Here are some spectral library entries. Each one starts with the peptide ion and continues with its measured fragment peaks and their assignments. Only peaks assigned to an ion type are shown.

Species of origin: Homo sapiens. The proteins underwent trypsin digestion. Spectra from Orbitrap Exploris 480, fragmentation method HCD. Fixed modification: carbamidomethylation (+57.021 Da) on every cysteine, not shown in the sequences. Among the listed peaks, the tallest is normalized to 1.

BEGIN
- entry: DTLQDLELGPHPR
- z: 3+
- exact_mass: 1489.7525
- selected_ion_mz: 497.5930
MZ	Abund	label
175.119	0.61	y1
189.087	0.47	a2
199.071	0.23	b2-H2O
217.083	0.44	b2
272.172	0.42	y2
282.158	0.21	y5^2
357.178	0.19	int(LQD)
488.271	0.24	y4-H2O
506.283	0.37	y4
563.302	1.00	y5
572.301	0.38	y10-H2O^2
572.792	0.36	y10-NH3^2
581.301	0.20	y10^2
676.390	0.54	y6
805.430	0.29	y7
1033.544	0.31	y9
END
Chance of being right: 0.99